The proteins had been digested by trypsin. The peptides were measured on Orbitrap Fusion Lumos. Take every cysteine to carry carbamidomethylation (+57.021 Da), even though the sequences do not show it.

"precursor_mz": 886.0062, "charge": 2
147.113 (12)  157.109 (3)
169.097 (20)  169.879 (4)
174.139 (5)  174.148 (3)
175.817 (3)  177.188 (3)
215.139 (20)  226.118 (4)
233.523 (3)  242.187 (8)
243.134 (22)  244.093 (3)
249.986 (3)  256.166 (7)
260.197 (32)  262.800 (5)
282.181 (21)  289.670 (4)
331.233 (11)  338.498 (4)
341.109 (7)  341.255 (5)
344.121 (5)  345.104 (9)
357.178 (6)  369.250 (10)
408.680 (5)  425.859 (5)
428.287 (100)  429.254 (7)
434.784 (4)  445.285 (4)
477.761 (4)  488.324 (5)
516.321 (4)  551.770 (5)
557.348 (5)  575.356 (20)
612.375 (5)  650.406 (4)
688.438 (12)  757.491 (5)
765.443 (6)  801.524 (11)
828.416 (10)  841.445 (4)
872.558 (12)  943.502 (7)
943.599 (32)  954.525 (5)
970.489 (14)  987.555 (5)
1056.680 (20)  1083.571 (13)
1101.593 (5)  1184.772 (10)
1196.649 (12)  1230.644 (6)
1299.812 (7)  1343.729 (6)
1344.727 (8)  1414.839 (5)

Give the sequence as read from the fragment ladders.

Precursor: m/z 886.0062; charge: 2+; neutral mass: 1769.998 Da.

For the y series, read from the C-terminus and start from water plus a proton (19.018):
y1 147.113: +128.095 = K
y2 260.197: +113.084 = L/I
y3 331.233: +71.036 = A
y4 428.287: +97.054 = P
y5 575.356: +147.069 = F
y6 688.438: +113.082 = L/I
y7 801.524: +113.086 = L/I
y8 872.558: +71.034 = A
y9 943.599: +71.041 = A
y10 1056.680: +113.081 = L/I
y11 1184.772: +128.092 = K
y12 1299.812: +115.040 = D
y13 1414.839: +115.027 = perhaps D
From the last y ion up to MH+: 356.17 = unidentified residues

b series, read from the N-terminus, starting from a proton (1.007):
b2 243.134: +242.127 = tentatively E + L/I, or K + N, order unknown
b3 357.178: +114.044 = N
b(n) 828.416: +471.238 = unidentified residues
b(n) 970.489: +142.073 = perhaps A + A
b(n) 1083.571: +113.082 = L/I
b(n) 1196.649: +113.078 = L/I
b(n) 1343.729: +147.080 = F

Together the steps give [gap 242.127]N[gap 115.027]DKLAALLFPALK, with each open stretch written as its mass. Any L could be I.

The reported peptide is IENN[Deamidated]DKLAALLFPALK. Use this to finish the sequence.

242.127: IE, 242.127 by calculation
115.027: N[Deamidated], 115.027 by calculation
The whole peptide comes to 1769.993 Da, against 1769.998 measured.

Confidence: almost certain, 99%
Identified fragments:
  147.113 y1
  169.097 int. PA
  215.139 a2
  242.187 y2-H2O
  243.134 b2
  244.093 int. EN
  256.166 int. LAA
  260.197 y2
  282.181 int. PAL
  331.233 y3
  345.104 int. NN[Deamidated]D
  357.178 b3
  369.250 int. LAAL
  428.287 y4
  575.356 y5
  650.406 y12^2
  688.438 y6
  801.524 y7
  828.416 b7
  872.558 y8
  943.599 y9
  970.489 b9
  1056.680 y10
  1083.571 b10
  1184.772 y11
  1196.649 b11
  1299.812 y12
  1343.729 b12
  1344.727 b12 isotope
  1414.839 y13